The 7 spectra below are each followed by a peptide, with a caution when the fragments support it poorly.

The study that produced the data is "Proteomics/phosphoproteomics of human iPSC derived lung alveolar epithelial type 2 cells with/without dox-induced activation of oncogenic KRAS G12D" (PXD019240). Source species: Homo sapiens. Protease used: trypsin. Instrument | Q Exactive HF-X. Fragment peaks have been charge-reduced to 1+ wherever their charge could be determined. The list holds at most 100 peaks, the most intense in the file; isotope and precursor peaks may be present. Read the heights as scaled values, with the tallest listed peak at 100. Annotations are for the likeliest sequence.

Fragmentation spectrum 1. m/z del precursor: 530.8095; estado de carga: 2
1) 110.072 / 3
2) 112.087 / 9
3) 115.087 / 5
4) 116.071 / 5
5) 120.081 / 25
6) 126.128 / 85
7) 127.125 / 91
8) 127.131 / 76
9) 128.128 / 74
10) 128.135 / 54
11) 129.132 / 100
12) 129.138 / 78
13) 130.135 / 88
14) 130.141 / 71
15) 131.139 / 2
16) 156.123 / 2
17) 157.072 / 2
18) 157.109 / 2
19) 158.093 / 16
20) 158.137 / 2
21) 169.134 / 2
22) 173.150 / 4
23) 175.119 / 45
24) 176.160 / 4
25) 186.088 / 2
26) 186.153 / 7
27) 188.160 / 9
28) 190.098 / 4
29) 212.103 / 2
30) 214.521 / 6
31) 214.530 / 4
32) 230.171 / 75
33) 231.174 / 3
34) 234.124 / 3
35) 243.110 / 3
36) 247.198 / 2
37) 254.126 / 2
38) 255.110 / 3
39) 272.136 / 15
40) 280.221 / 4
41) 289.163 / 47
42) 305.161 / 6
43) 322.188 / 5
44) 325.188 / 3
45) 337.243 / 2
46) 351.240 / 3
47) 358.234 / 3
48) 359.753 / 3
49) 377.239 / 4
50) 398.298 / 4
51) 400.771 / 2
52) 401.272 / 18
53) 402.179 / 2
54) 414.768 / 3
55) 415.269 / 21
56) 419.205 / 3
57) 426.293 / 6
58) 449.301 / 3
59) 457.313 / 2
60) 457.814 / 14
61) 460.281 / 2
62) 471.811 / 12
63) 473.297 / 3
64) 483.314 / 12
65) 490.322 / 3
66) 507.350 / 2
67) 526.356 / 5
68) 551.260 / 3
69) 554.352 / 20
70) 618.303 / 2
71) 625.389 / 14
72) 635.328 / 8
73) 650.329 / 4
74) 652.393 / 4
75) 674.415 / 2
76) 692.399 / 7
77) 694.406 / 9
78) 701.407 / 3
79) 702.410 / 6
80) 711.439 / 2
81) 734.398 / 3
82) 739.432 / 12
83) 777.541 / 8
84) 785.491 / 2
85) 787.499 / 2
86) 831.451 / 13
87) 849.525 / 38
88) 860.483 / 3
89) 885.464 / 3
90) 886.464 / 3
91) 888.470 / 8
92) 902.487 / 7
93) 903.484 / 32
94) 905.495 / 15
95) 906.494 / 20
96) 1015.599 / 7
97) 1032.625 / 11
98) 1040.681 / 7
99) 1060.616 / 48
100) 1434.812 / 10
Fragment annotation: 175.119 y1 +R, 322.188 y2 +F, 635.328 y6, 734.398 y7 +V, 426.293 b2 +(+229.16)-PV, 483.314 b3 +G, 554.352 b4 +A, 625.389 b5 +A, 739.432 b6 +N, 157.109 y1-H2O, 158.093 y1-NH3, 305.161 y2-NH3, 419.205 y3-NH3, 618.303 y6-NH3, 398.298 a2, 526.356 a4, 711.439 a6, 1060.616 precursor, 112.087 R-NH3 immonium, 120.081 F immonium, 230.171 tag ion, 126.128 tag reporter, 127.125 tag reporter, 127.131 tag reporter, 128.128 tag reporter, 128.135 tag reporter, 129.132 tag reporter, 129.138 tag reporter, 130.135 tag reporter, 130.141 tag reporter, 131.139 tag reporter, 231.174 tag ion M+1
Matches:
  (+229.16)-PVGAANFR (confidence 99%)
Formula: C45[13C]4H78N13[15N]O12; Bonds covered: 7 of 7; Source protein: Alpha-enolase (ENO1, P06733); Taxon: Homo sapiens; Observed mass: 1059.604 Da

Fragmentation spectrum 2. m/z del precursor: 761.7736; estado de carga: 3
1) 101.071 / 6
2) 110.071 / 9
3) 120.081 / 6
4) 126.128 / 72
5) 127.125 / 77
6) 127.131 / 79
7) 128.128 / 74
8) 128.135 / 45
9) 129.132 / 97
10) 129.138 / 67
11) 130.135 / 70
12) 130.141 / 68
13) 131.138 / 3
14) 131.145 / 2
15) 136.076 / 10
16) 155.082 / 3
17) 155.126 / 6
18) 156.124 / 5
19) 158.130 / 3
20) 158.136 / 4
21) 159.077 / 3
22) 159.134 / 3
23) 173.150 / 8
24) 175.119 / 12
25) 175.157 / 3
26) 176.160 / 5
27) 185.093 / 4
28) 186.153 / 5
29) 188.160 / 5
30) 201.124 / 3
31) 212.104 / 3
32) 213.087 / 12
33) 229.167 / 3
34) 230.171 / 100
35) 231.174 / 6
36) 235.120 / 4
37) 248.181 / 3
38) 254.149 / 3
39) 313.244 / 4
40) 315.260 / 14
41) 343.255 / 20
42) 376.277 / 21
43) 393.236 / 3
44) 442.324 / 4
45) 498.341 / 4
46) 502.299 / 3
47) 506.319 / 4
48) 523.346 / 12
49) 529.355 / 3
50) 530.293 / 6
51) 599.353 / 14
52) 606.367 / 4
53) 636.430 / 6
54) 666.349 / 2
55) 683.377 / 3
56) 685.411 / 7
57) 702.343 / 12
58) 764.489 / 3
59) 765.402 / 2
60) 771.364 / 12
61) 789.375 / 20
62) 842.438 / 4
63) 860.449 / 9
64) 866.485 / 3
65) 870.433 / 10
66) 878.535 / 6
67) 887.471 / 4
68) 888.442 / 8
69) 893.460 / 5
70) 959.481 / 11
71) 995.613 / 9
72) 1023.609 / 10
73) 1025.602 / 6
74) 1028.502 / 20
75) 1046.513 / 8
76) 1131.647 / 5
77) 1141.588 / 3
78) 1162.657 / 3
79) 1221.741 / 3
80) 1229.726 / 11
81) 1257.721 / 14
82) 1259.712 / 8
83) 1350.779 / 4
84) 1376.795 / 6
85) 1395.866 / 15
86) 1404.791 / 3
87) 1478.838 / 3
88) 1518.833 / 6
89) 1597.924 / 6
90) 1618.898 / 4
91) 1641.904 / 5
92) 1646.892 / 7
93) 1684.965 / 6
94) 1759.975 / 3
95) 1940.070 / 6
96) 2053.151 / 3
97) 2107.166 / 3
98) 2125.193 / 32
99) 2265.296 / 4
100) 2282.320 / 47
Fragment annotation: 376.277 y1 +K(+229.16), 523.346 y2 +F, 636.430 y3 +L, 764.489 y4 +Q, 878.535 y5 +N, 1025.602 y6 +F, 1162.657 y7 +H, 1259.712 y8 +P, 1940.070 y11 +YC(+57.02)K(+229.16), 343.255 b1 +(+229.16)-I, 506.319 b2 +Y, 666.349 b3 +C(+57.02), 1023.609 b4 +K(+229.16), 1257.721 b6 +PH, 1404.791 b7 +F, 1518.833 b8 +N, 1646.892 b9 +Q, 1759.975 b10 +L, 315.260 a1, 995.613 a4, 1229.726 a6, 1376.795 a7, 1618.898 a9, 2282.320 precursor, 101.071 Q immonium, 110.071 H immonium, 120.081 F immonium, 136.076 Y immonium, 230.171 tag ion, 126.128 tag reporter, 127.125 tag reporter, 127.131 tag reporter, 128.128 tag reporter, 128.135 tag reporter, 129.132 tag reporter, 129.138 tag reporter, 130.135 tag reporter, 130.141 tag reporter, 131.138 tag reporter, 131.145 tag reporter, 231.174 tag ion M+1
Matches:
  (+229.16)-IYC(+57.02)K(+229.16)PHFNQLFK(+229.16) as its M+1 isotope (confidence 99%)
Formula: C100[13C]12H171N22[15N]3O23S; Bonds covered: 11 of 11; Source protein: LIM domain and actin-binding protein 1 (LIMA1, Q9UHB6); Taxon: Homo sapiens; Observed mass: 2282.299 Da (M+1 peak)

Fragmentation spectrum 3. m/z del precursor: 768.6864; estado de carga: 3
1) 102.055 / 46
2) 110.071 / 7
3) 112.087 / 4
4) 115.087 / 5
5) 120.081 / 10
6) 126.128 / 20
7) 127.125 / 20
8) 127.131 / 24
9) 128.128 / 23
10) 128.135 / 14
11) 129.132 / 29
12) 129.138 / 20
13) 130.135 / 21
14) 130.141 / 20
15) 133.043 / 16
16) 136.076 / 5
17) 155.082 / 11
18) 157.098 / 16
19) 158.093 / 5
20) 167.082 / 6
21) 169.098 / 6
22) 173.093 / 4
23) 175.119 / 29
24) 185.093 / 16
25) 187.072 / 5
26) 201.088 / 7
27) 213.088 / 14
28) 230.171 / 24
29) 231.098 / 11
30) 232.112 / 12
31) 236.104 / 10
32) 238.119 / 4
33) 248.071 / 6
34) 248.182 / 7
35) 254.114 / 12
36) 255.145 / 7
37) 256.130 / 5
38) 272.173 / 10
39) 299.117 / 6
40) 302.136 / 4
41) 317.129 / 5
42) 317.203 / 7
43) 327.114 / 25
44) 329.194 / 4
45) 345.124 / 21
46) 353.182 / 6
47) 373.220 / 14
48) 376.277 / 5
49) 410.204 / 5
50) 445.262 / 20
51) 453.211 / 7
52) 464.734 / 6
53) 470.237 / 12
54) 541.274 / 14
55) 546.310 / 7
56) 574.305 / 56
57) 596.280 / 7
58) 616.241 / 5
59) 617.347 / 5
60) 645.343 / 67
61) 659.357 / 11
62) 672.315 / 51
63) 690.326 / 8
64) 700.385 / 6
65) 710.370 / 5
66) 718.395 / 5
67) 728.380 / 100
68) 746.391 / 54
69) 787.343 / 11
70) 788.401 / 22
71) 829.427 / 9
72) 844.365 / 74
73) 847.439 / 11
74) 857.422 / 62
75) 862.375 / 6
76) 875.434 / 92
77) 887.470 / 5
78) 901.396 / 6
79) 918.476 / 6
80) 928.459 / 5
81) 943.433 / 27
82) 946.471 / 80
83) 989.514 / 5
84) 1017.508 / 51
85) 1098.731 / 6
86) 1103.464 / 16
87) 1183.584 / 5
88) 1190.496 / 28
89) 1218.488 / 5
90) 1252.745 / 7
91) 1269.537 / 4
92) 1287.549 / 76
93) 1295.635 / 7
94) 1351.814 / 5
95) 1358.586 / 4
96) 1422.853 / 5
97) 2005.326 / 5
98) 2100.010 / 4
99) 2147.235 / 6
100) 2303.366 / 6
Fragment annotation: nothing assigned
Matches: none found
Observed mass: 2303.037 Da

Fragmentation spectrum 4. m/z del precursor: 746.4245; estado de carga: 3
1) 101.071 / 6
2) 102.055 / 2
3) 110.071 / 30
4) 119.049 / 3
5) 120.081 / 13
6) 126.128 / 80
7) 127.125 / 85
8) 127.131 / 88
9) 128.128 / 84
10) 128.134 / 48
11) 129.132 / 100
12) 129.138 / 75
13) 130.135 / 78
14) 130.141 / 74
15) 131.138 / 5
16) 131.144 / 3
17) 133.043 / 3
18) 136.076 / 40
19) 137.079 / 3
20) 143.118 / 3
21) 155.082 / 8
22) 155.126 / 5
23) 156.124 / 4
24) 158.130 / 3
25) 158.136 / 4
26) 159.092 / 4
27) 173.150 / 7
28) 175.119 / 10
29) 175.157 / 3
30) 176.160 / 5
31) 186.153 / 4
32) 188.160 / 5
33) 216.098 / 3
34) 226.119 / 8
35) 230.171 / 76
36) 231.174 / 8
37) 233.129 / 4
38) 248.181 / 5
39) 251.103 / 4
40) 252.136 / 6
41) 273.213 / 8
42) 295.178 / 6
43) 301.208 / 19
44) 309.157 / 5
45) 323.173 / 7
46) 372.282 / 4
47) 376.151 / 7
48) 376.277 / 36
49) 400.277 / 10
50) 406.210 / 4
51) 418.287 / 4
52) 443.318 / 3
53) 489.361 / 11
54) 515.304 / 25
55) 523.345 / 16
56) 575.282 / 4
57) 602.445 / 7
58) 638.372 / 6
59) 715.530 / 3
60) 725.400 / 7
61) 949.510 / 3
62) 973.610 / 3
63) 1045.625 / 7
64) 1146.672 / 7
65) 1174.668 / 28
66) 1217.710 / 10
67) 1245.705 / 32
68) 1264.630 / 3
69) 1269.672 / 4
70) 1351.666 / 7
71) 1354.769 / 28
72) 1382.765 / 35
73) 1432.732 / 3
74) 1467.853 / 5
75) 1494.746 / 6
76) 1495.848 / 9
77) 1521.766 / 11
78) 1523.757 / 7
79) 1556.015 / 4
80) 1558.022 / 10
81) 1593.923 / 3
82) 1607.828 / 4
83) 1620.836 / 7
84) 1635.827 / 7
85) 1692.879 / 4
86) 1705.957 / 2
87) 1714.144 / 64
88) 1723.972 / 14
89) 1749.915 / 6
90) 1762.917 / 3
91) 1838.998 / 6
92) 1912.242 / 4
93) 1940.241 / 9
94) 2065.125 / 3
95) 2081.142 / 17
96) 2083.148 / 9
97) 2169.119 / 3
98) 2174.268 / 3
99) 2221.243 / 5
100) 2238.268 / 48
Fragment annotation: 376.277 y1 +K(+229.16), 489.361 y2 +L, 602.445 y3 +L, 715.530 y4 +L, 1593.923 y9, 301.208 b1 +(+229.16)-A, 400.277 b2 +V, 515.304 b3 +N(+0.98), 1635.827 b10, 1705.957 y10-NH3, 273.213 a1, 372.282 a2, 1607.828 a10, 102.055 E immonium, 133.043 C(cam) immonium, 230.171 tag ion, 126.128 tag reporter, 127.125 tag reporter, 127.131 tag reporter, 128.128 tag reporter, 128.134 tag reporter, 129.132 tag reporter, 129.138 tag reporter, 130.135 tag reporter, 130.141 tag reporter, 131.138 tag reporter, 131.144 tag reporter, 231.174 tag ion M+1
Matches:
  (+229.16)-AVN(+0.98)EK(+229.16)SC(+57.02)NC(+57.02)LLLK(+229.16) (confidence 90%)
Formula: C88[13C]12H172N21[15N]3O28S2; Bonds covered: 8 of 12; Source protein: Alpha-enolase (ENO1, P06733); Taxon: Homo sapiens; Observed mass: 2236.252 Da

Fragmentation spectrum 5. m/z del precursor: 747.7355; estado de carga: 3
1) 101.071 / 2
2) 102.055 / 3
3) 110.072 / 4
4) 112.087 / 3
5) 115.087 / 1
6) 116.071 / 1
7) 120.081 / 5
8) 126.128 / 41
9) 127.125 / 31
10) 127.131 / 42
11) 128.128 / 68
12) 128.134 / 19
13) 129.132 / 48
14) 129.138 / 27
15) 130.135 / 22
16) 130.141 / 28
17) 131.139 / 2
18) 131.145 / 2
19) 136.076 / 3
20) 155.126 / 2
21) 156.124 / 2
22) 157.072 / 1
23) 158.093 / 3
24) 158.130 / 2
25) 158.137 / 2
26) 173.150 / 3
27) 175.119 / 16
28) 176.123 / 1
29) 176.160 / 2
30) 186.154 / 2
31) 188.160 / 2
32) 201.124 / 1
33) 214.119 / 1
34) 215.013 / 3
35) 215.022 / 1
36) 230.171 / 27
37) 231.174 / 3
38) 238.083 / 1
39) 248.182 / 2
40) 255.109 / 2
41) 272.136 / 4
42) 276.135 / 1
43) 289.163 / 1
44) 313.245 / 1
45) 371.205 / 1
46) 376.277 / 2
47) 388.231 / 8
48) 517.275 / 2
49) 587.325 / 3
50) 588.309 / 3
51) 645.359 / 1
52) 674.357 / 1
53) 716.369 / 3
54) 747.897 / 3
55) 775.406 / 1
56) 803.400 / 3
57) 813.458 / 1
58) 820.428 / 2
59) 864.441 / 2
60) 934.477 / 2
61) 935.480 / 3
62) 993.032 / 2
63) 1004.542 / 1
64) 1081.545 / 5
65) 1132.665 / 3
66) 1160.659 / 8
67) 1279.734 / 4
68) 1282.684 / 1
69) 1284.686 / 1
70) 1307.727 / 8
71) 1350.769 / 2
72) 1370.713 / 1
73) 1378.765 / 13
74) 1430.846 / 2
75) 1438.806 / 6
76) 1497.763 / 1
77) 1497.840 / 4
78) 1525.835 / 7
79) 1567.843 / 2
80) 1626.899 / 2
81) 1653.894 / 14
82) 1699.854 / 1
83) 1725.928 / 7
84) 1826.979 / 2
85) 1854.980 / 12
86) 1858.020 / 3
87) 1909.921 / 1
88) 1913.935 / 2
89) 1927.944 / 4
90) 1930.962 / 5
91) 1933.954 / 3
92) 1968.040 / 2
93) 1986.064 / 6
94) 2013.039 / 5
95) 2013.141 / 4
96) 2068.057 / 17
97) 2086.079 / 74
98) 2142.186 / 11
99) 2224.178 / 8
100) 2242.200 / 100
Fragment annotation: 175.119 y1 +R, 289.163 y2 +N, 388.231 y3 +V, 517.275 y4 +E, 588.309 y5 +A, 716.369 y6 +Q, 934.477 y8 +AF, 1081.545 y9 +F, 1438.806 y10 +K(+229.16), 1567.843 y11 +E, 587.325 b2 +(+229.16)-EK(+100.02), 674.357 b3 +S, 803.400 b4 +E, 1160.659 b5 +K(+229.16), 1307.727 b6 +F, 1378.765 b7 +A, 1525.835 b8 +F, 1653.894 b9 +Q, 158.093 y1-NH3, 272.136 y2-NH3, 371.205 y3-NH3, 645.359 b6-H2O++, 775.406 a4, 1132.665 a5, 1279.734 a6, 1350.769 a7, 1497.840 a8, 101.071 Q immonium, 102.055 E immonium, 112.087 R-NH3 immonium, 120.081 F immonium, 230.171 tag ion, 126.128 tag reporter, 127.125 tag reporter, 127.131 tag reporter, 128.128 tag reporter, 128.134 tag reporter, 129.132 tag reporter, 129.138 tag reporter, 130.135 tag reporter, 130.141 tag reporter, 131.139 tag reporter, 131.145 tag reporter, 176.123 y1 M+1, 231.174 tag ion M+1
Matches:
  (+229.16)-EK(+100.02)SEK(+229.16)FAFQAEVNR (confidence 90%)
Formula: C94[13C]8H159N23[15N]2O31; Bonds covered: 12 of 13; Source protein: Endoplasmin (HSP90B1, P14625); Taxon: Homo sapiens; Observed mass: 2240.185 Da

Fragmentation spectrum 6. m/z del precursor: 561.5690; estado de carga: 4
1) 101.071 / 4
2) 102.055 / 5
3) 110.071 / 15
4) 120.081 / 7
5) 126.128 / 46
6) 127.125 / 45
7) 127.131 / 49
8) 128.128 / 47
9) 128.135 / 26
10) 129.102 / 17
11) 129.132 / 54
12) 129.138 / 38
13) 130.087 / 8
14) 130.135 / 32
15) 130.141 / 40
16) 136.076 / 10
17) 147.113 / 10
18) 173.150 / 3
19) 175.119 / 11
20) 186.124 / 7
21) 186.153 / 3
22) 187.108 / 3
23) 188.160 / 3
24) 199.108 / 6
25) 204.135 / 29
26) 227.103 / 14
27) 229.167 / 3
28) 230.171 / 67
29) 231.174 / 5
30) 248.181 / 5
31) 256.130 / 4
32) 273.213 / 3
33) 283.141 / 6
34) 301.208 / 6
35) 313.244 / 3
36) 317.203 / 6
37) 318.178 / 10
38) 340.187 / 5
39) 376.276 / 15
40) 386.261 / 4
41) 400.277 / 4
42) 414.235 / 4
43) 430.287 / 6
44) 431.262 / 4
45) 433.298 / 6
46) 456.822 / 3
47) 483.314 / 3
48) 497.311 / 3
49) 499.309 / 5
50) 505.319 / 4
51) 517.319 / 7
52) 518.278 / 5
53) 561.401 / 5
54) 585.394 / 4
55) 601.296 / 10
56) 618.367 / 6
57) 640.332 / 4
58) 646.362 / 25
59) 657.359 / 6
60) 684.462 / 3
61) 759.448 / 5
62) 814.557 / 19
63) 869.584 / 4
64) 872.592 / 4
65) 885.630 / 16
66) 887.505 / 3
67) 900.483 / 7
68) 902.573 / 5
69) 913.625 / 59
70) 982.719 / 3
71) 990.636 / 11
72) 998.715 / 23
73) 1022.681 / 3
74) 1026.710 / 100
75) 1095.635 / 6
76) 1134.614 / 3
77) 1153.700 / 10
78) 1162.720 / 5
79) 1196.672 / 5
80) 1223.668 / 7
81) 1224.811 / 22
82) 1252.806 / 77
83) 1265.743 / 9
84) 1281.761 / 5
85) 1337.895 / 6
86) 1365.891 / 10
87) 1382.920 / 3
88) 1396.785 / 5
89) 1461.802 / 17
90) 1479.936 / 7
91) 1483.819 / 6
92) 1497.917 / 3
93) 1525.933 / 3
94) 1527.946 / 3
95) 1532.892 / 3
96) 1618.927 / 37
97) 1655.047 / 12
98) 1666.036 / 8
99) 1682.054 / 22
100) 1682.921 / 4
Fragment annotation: 376.276 y1 +K(+229.16), 505.319 y2 +E, 990.636 y4 +K(+229.16)Q, 1153.700 y5 +Y, 1281.761 y6 +Q, 1396.785 y7 +D, 1483.819 y8 +S, 317.203 b1 +(+229.16)-S, 430.287 b2 +I, 517.319 b3 +S, 646.362 b4 +E, 759.448 b5 +L, 499.309 b3-H2O, 618.367 a4, 101.071 Q immonium, 102.055 E immonium, 136.076 Y immonium, 230.171 tag ion, 126.128 tag reporter, 127.125 tag reporter, 127.131 tag reporter, 128.128 tag reporter, 128.135 tag reporter, 129.132 tag reporter, 129.138 tag reporter, 130.135 tag reporter, 130.141 tag reporter, 231.174 tag ion M+1
Matches:
  (+229.16)-SISELSDQYK(+229.16)QEK(+229.16) as its M+1 isotope (confidence 90%)
Formula: C90[13C]12H167N20[15N]3O32; Bonds covered: 11 of 12; Source protein: Centromere protein F (CENPF, P49454); Taxon: Homo sapiens; Observed mass: 2242.247 Da (M+1 peak)

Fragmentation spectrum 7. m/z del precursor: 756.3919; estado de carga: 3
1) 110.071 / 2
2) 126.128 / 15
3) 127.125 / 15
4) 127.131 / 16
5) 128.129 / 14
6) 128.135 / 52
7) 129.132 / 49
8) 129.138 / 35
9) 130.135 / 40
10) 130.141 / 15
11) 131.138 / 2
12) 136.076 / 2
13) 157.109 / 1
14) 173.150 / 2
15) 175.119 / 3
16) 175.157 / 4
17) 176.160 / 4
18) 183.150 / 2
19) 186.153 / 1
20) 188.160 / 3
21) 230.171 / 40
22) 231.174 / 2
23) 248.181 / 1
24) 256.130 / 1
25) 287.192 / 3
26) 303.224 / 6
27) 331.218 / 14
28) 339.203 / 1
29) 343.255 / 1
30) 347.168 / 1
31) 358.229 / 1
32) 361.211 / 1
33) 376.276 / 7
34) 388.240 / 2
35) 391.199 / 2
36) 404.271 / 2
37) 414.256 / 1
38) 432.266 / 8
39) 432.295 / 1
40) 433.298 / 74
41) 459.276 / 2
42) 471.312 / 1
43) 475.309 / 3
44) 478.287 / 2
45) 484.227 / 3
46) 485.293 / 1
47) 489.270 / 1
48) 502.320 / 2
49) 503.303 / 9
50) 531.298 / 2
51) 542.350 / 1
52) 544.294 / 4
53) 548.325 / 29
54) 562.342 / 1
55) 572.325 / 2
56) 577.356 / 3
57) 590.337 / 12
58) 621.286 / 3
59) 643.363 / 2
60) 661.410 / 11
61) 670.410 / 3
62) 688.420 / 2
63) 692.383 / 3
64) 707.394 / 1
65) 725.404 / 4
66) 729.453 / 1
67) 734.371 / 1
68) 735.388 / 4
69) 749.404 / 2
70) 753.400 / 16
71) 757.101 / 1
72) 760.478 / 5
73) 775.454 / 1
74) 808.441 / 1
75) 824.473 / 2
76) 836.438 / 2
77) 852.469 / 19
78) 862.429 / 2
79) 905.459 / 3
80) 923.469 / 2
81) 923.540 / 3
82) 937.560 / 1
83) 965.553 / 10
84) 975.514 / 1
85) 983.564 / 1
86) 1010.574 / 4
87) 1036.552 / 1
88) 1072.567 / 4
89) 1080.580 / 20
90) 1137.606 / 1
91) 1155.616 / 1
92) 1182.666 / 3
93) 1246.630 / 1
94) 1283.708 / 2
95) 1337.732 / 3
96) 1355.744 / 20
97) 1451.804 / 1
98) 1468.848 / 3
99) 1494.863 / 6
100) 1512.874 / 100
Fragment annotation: 175.119 y1 +R, 347.168 y3 +GD, 484.227 y4 +H, 621.286 y5 +H, 734.371 y6 +L, 862.429 y7 +Q, 975.514 y8 +I, 1072.567 y9 +P, 1246.630 y11 +SS, 331.218 b1 +(+229.16)-T, 478.287 b2 +F, 577.356 b3 +V, 157.109 y1-H2O, 905.459 b7-NH3, 303.224 a1, 110.071 H immonium, 230.171 tag ion, 126.128 tag reporter, 127.125 tag reporter, 127.131 tag reporter, 128.129 tag reporter, 128.135 tag reporter, 129.132 tag reporter, 129.138 tag reporter, 130.135 tag reporter, 130.141 tag reporter, 131.138 tag reporter, 231.174 tag ion M+1
Matches:
  (+229.16)-TFVNGSSVSSPIQLHHGDR (confidence 90%)
Formula: C95[13C]4H156N29[15N]O31; Bonds covered: 12 of 18; Source protein: Kinesin-like protein KIF13B (KIF13B, Q9NQT8); Taxon: Homo sapiens; Observed mass: 2266.154 Da